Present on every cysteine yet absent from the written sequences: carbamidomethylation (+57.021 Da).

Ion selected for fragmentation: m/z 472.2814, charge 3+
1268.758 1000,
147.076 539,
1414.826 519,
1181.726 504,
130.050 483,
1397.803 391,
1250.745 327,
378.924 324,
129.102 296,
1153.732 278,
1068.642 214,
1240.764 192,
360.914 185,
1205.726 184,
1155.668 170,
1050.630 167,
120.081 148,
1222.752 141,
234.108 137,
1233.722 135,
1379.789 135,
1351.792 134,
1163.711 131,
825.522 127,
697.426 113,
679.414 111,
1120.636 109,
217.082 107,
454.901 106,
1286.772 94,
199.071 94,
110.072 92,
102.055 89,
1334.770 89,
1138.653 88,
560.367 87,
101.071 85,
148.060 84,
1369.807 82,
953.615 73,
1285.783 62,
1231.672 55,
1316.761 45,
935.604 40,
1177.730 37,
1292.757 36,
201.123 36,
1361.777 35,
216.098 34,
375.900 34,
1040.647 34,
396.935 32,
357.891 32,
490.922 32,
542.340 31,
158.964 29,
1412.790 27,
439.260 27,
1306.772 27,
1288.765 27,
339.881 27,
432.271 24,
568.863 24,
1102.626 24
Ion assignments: 147.076 = y1 +Q | 234.108 = y2 +S | 432.271 = b3 +FKR | 560.367 = b4 +K | 697.426 = b5 +H | 825.522 = b6 +K | 953.615 = b7 +K | 1068.642 = b8 +D | 1181.726 = b9 +I | 1268.758 = b10 +S | 130.050 = y1-NH3 | 216.098 = y2-H2O | 217.082 = y2-NH3 | 679.414 = b5-H2O | 935.604 = b7-H2O | 1050.630 = b8-H2O | 1163.711 = b9-H2O | 1250.745 = b10-H2O | 1040.647 = a8 | 1153.732 = a9 | 1240.764 = a10 | 1414.826 = parent | 201.123 = internal-IS | 101.071 = Q immonium | 110.072 = H immonium | 120.081 = F immonium
Best match: FKRKHKKDISQ (0.99)
PTMs: none | Elemental formula: C63H107N21O16 | Matched intensity: 61% | Bond coverage: 8 of 10 | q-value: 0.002 | Measured neutral mass: 1413.822 Da | Peptide ends: one end was not made by the enzyme

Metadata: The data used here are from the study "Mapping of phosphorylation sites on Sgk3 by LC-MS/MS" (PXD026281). Origin (species): Homo sapiens. Conditions of this sample: strain: HEK 293T cells (expression host); material: purified recombinant Sgk3 protein; extract: GluC digest. Proteins were cut into peptides with Glu-C. Acquired on Q Exactive. Charge deconvolution was applied to those fragments whose charge was readable.